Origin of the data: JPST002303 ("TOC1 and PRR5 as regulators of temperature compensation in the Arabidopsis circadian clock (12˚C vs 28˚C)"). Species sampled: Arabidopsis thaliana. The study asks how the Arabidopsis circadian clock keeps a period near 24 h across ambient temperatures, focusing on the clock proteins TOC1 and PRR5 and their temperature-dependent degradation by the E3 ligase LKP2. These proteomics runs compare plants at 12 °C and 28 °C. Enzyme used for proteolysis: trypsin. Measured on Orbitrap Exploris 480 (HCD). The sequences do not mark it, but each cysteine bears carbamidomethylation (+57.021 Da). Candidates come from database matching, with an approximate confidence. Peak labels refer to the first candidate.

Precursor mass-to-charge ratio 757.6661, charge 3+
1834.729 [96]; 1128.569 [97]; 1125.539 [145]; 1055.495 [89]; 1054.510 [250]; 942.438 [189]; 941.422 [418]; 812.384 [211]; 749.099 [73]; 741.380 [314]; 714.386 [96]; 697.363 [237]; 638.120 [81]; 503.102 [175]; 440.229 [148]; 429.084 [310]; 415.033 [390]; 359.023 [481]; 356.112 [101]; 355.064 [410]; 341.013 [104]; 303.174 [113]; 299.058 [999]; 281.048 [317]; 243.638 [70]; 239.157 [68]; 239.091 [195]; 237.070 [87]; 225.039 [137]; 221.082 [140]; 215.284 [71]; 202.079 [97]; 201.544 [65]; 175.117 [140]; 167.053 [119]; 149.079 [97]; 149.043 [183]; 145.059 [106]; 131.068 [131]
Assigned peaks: 145.059 b(2); 175.117 y(1); 202.079 b(3); 303.174 y(2); 356.112 b(5)-17; 440.229 y(3); 697.363 y(6); 812.384 y(7); 941.422 y(8); 1054.510 y(9); 1125.539 y(10)
Potential peptides:
* SGGNGGEDENQTAIEDGSIHQR (probable, 90%)
Mods: none
Calculated mass: 2269.9796 Da
Precursor mass error: -1.4 ppm
Matched intensity: 26%
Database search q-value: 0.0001